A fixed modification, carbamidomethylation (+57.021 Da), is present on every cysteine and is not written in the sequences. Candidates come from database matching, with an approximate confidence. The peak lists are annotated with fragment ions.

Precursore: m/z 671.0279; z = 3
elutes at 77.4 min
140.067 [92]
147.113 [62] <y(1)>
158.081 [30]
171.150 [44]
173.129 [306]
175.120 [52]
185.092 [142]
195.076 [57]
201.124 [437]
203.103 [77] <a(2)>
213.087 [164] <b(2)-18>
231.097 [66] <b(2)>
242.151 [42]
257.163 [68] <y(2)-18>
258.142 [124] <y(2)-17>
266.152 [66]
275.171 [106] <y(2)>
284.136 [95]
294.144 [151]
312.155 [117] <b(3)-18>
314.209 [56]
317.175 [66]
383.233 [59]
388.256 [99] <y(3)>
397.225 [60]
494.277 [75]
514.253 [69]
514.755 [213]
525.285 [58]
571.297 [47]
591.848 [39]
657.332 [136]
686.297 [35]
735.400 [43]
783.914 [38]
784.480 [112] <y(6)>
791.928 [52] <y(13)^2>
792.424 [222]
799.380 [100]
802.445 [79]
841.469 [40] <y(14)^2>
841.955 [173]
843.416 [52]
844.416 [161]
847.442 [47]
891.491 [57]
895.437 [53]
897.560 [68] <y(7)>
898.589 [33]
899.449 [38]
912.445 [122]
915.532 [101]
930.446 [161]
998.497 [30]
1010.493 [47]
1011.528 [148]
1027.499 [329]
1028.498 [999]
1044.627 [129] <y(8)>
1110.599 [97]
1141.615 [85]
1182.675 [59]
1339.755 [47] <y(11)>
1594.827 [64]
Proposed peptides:
1) ETVVNEGTHFLIPWLQK - very high, 99%
Formula: C94H143N23O26; Error: +2.2 ppm; Share of listed intensity explained: 19%; Backbone bonds with an ion: 10 of 16; Organism: Sordaria macrospora; Measured neutral mass: 2010.062 Da; Residues the ladder does not order: E1-T2, N5-E6, G7-H9, I12-W14

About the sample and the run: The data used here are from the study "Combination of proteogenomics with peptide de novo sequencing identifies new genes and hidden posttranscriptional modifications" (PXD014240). Source species: Sordaria macrospora. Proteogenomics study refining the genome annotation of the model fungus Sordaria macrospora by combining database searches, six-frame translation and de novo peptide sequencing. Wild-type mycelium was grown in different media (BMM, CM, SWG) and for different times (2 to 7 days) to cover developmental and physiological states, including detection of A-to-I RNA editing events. Recorded for this sample: strain: R19027 (wild type); genotype: wild type; genome: PRJNA391581; material: mycelium; time: 7 days; medium: BMM liquid medium; method: trypsin digestion, pH 8. The protein sample was treated with trypsin for digestion.